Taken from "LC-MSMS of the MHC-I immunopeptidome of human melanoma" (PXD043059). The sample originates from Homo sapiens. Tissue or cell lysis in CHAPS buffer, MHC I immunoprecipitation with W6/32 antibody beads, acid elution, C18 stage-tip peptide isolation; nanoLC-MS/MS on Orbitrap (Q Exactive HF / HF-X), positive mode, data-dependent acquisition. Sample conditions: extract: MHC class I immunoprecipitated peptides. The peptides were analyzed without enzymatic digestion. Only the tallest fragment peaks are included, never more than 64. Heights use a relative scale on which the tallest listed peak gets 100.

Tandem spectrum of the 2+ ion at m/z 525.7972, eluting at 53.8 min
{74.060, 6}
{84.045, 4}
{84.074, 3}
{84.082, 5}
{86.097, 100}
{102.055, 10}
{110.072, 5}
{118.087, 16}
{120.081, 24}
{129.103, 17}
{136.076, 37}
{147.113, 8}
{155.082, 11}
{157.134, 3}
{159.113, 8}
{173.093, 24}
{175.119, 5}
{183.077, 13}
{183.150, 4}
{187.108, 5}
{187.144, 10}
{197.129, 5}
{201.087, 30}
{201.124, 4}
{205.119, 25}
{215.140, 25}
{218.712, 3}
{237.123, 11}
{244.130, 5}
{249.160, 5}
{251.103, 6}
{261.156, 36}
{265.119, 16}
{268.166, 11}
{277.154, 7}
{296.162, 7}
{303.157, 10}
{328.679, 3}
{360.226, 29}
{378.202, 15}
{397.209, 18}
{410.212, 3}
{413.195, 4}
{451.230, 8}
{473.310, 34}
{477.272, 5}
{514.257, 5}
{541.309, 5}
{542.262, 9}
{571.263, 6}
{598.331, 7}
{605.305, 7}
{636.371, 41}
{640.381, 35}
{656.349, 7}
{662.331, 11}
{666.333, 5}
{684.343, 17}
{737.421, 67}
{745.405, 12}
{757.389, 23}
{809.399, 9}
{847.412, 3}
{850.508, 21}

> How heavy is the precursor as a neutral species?
Using (m/z − 1.00728) × 2, the mass is 1049.580 Da.

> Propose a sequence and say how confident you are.
EAITYIVNK
Confidence: near certain

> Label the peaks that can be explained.
147.113: y1
261.156: y2
360.226: y3
473.310: y4
636.371: y5
737.421: y6
850.508: y7
201.087: b2
129.103: y1-H2O
244.130: y2-NH3
183.077: b2-H2O
296.162: b3-H2O
397.209: b4-H2O
102.055: a1
173.093: a2
187.144: int IT-CO
197.129: int IT-H2O
215.140: int IT
237.123: int TY-CO
249.160: int YI-CO
265.119: int TY
277.154: int YI
378.202: int ITY
477.272: int TYIV
74.060: imm(T)
84.045: imm(E-H2O)
84.082: imm(K-NH3)
86.097: imm(L/I)
136.076: imm(Y)

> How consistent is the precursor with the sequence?
Calculation gives m/z 525.7951, hence an error of +3.9 ppm.

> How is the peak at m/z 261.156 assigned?
Identity of m/z 261.156: y2 - the last 2 residues (NK), charge 1+.

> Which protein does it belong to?
Long-chain-fatty-acid--CoA ligase 1 (ACSL1, P33121), residues 184 to 192.